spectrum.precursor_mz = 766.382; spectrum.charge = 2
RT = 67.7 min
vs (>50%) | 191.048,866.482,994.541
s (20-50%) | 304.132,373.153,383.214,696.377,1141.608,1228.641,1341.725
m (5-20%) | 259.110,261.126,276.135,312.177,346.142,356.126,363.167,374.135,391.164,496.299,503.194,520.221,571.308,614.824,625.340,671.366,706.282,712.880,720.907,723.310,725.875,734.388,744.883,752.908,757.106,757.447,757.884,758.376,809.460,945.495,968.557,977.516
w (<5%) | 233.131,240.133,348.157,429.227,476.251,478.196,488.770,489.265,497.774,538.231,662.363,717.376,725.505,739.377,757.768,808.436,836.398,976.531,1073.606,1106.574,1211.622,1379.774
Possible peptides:
#1 [Carbamyl]-M[Oxidation]LSFQGLAELAHR (highly likely, 90%)
Chemical formula: C66H106N20O20S; Calculated monoisotopic mass: 1530.7613 Da; Share of listed intensity explained: 79%; Backbone bonds with an ion: 11 of 12; Protein: UDP-N-acetylglucosamine--peptide N-acetylglucosaminyltransferase 110 kDa subunit (OGT, O15294); Protein positions: 18-30; Species: Homo sapiens; Stretches of unproven order: H12-R13
Fragment assignments: y8 (866.482), b1 (191.048), y9 (994.541), y6 (696.377), y10 (1141.608), y11 (1228.641), b2 (304.132), b3-18 (373.153), y12 (1341.725), y3 (383.214), b3 (391.164), y5 (625.340), y4 (496.299), y7 (809.460), y2 (312.177), b4-18 (520.221), b6 (723.310), y12^2 (671.366), precursor-64^2 (734.388), y9-17 (977.516), y11^2 (614.824), y10^2 (571.308), a2 (276.135), a3 (363.167), b6-17 (706.282), int(LSFQ) (476.251), y9^2 (497.774), y11-17 (1211.622), y9-17^2 (489.265), b2-64 (240.133), y9-18^2 (488.770), y9-18 (976.531), b7 (836.398), y12-18^2 (662.363), b4 (538.231)

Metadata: Source organism: Homo sapiens. Recorded for this sample: strain: BT-474; material: cultured breast cancer cells; extract: full proteome, hydrophilic strong anion exchange fractionation; fraction: 10. The peptides come from proteins digested with trypsin. MS/MS fragmentation: HCD.